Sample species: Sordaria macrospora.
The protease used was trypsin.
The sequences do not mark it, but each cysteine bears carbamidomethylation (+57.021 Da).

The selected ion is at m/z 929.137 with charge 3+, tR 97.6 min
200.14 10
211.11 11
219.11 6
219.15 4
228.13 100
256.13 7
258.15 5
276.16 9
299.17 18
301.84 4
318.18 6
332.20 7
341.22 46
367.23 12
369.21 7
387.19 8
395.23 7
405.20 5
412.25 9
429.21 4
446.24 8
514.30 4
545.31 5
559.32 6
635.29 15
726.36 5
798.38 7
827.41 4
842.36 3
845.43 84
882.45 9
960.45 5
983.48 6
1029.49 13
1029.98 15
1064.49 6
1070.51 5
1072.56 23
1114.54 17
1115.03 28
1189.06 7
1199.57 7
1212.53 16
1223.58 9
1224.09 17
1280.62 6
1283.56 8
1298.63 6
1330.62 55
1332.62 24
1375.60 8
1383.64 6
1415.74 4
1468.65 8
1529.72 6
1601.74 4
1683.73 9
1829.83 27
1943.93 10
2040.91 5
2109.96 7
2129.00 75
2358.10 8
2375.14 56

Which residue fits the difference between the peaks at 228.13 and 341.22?
The peaks are 113.09 apart, matching leucine or isoleucine (L/I) with residue mass 113.08.

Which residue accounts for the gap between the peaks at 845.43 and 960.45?
The step is 115.02; aspartate (D) has residue mass 115.03 and matches it.

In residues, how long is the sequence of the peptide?
Residue count: 24.

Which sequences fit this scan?
LNLAFVANLFNTHPCLDPITEEEK - secure

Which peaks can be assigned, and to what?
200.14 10 a2
211.11 11 b2-NH3
219.11 6 internal AF
219.15 4 unknown
228.13 100 b2
256.13 7 unknown
258.15 5 y2-H2O
276.16 9 y2
299.17 18 internal NLA
301.84 4 unknown
318.18 6 internal AFV
332.20 7 internal LAF
341.22 46 b3
367.23 12 unknown
369.21 7 unknown
387.19 8 y3-H2O
395.23 7 b4-NH3
405.20 5 y3
412.25 9 b4
429.21 4 unknown
446.24 8 internal NLAF
514.30 4 unknown
545.31 5 unknown
559.32 6 b5
635.29 15 y5
726.36 5 unknown
798.38 7 unknown
827.41 4 y7-H2O
842.36 3 unknown
845.43 84 y7
882.45 9 unknown
960.45 5 y8
983.48 6 unknown
1029.49 13 unknown
1029.98 15 unknown
1064.49 6 y18^2+
1070.51 5 unknown
1072.56 23 unknown
1114.54 17 unknown
1115.03 28 unknown
1189.06 7 unknown
1199.57 7 unknown
1212.53 16 unknown
1223.58 9 unknown
1224.09 17 unknown
1280.62 6 unknown
1283.56 8 unknown
1298.63 6 unknown
1330.62 55 y11
1332.62 24 unknown
1375.60 8 unknown
1383.64 6 unknown
1415.74 4 unknown
1468.65 8 unknown
1529.72 6 unknown
1601.74 4 unknown
1683.73 9 unknown
1829.83 27 y15
1943.93 10 unknown
2040.91 5 unknown
2109.96 7 unknown
2129.00 75 unknown
2358.10 8 unknown
2375.14 56 unknown

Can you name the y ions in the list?
y2, y3, y5, y7, y8, y11, y15 and y18.

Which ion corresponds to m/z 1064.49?
The ion y18^2+ accounts for m/z 1064.49: the last 18 residues (ANLFNTHPCLDPITEEEK), charge 2+.

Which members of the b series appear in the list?
b2, b3, b4 and b5.